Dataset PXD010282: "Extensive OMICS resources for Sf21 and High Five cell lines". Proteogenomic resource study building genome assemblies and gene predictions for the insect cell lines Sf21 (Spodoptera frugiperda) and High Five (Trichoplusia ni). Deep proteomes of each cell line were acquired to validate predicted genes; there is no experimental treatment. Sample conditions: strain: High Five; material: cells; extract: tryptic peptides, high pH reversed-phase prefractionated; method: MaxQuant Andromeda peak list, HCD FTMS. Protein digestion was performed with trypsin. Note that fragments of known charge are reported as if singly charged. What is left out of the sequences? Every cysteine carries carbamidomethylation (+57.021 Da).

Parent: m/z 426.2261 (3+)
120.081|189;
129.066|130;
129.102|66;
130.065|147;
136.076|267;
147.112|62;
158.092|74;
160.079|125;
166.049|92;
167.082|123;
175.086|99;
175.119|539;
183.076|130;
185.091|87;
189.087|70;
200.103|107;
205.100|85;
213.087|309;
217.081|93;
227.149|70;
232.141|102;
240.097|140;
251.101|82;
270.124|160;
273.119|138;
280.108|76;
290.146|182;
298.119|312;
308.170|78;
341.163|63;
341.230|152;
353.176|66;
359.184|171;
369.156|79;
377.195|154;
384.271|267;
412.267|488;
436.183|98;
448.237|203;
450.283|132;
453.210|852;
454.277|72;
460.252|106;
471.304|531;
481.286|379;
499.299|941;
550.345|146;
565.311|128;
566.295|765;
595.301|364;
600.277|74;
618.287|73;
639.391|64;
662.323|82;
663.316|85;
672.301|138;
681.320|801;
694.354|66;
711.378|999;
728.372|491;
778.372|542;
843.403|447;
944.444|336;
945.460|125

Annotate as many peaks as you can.
175.12 is y1 | 290.15 is y2 | 453.21 is y3 | 566.30 is y4 | 681.32 is y5 | 341.16 is y5++ | 778.37 is y6 | 341.23 is b3 | 412.27 is b4 | 499.30 is b5 | 711.38 is b7 | 158.09 is y1-NH3 | 273.12 is y2-NH3 | 436.18 is y3-NH3 | 663.32 is y5-H2O | 481.29 is b5-H2O | 694.35 is b7-NH3 | 384.27 is a4 | 471.30 is a5 | 167.08 is int SP-H2O | 185.09 is int SP | 213.09 is int PD | 136.08 is imm Y

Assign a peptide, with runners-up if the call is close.
RLAASPDIYDR
Confidence in the match: 99%
Other candidates: none

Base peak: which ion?
The peak at m/z 711.378 belongs to b7, i.e. the first 7 residues (RLAASPD), charge 1+.

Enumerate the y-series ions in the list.
y1, y2, y3, y4, y5 and y6.